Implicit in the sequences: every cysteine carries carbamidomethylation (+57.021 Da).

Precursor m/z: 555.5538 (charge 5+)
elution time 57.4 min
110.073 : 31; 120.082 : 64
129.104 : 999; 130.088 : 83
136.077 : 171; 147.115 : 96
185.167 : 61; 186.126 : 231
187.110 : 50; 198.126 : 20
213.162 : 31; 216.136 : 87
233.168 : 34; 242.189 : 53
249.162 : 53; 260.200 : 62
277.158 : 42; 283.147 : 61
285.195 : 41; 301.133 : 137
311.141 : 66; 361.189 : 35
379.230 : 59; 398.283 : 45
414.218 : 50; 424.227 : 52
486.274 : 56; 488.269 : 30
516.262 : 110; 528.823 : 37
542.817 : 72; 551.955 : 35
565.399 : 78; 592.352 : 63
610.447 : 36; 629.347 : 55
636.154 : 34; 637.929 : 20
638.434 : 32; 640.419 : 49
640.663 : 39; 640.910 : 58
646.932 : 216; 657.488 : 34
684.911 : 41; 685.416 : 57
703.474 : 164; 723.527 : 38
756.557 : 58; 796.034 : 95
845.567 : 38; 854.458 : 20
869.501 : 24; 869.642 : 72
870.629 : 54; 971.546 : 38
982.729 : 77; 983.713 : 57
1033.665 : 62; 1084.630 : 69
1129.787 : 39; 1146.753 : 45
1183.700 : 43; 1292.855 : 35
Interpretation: SKYHLKDVIVGKIYFLLVRIKIK
Assignment confidence: 99%
Also possible: n/a
Mods: none; Formula: C135H225N33O29; Mass error: +6.5 ppm; Cleavages seen: 16 of 22; Protein match: Vacuolar protein sorting-associated protein 26B (VPS26B, Q4G0F5); Location: 181-203; Protein's organism: Homo sapiens; Neutral mass: 2772.733 Da; Residues the ladder does not order: S1-K2, Y3-H4, D7-V8, G11-K12, R19-K21
Fragment assignments: [(147.115, "y_1"), (260.200, "y_2"), (657.488, "y_5"), (756.557, "y_6"), (869.642, "y_7"), (982.729, "y_8"), (1129.787, "y_9"), (565.399, "y_9^2+"), (1292.855, "y_10"), (646.932, "y_10^2+"), (703.474, "y_11^2+"), (796.034, "y_13^2+"), (845.567, "y_14^2+"), (216.136, "b_2"), (516.262, "b_4"), (629.347, "b_5"), (379.230, "b_6^2+"), (971.546, "b_8"), (486.274, "b_8^2+"), (1084.630, "b_9"), (542.817, "b_9^2+"), (1183.700, "b_10"), (592.352, "b_10^2+"), (684.911, "b_12^2+"), (129.104, "y_1-H2O"), (130.088, "y_1-NH3"), (242.189, "y_2-H2O"), (198.126, "b_2-H2O"), (361.189, "b_3-H2O"), (854.458, "b_7-H2O"), (488.269, "a_4"), (551.955, "p-H2O^5+"), (185.167, "internal VI-CO"), (186.126, "internal GK"), (213.162, "internal VI"), (249.162, "internal IY-CO"), (277.158, "internal IY"), (283.147, "internal YF-CO"), (285.195, "internal VGK"), (301.133, "internal YH"), (311.141, "internal YF"), (398.283, "internal IVGK"), (414.218, "internal YHL"), (424.227, "internal IYF"), (110.073, "Imm-H"), (120.082, "Imm-F"), (136.077, "Imm-Y"), (685.416, "b_12^2+ isotope")]

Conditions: The sample analysed here came from Homo sapiens. Digestion: trypsin. Fragmentation = HCD.